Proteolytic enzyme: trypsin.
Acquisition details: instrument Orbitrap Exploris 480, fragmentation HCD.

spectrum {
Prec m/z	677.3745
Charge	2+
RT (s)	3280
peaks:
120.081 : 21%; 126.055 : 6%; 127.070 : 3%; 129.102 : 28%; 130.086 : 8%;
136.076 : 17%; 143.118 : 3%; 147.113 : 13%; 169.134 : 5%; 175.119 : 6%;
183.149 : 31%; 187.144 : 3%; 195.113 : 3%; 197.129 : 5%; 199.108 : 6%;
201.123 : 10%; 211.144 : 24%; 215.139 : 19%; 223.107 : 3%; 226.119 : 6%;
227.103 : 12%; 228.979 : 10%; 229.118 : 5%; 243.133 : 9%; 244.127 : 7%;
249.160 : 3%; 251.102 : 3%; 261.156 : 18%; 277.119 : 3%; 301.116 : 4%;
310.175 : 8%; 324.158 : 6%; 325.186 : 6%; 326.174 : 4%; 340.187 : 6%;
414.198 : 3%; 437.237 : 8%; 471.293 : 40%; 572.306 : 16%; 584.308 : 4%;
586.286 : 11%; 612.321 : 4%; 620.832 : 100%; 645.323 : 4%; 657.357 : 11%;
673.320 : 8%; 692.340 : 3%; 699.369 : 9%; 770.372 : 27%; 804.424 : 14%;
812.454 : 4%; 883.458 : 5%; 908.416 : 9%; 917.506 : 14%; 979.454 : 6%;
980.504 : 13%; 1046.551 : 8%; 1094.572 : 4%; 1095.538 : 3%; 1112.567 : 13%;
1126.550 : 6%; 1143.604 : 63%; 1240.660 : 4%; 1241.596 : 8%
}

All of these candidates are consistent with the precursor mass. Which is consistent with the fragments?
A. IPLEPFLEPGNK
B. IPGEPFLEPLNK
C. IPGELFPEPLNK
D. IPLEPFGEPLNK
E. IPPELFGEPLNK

Candidate E, IPPELFGEPLNK. The counts of b and y ions that match are 9 for A, 10 for B, 11 for C, 12 for D and 15 for E.

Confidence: high
Matched peaks:
* 620.832 = y11^2+
* 1143.604 = y10
* 471.293 = y4
* 183.149 = a2
* 129.102 = y1-18
* 211.144 = b2
* 120.081 = imm(F)
* 215.139 = internal EL-28
* 261.156 = y2
* 572.306 = y10^2+
* 804.424 = y7
* 917.506 = y8
* 147.113 = y1
* 980.504 = b9
* 227.103 = internal PE
* 657.357 = y6
* 243.133 = internal EL
* 673.320 = internal PELFGE
* 1046.551 = y9
* 130.086 = y1-17
* 437.237 = b4
* 244.127 = y2-17
* 324.158 = internal PPE
* 340.187 = internal PEL
* 325.186 = internal PLN
* 199.108 = internal PE-28
* 883.458 = b8
* 584.308 = internal PPELF
* 612.321 = y11-17^2+
* 1240.660 = y11
* 195.113 = internal PP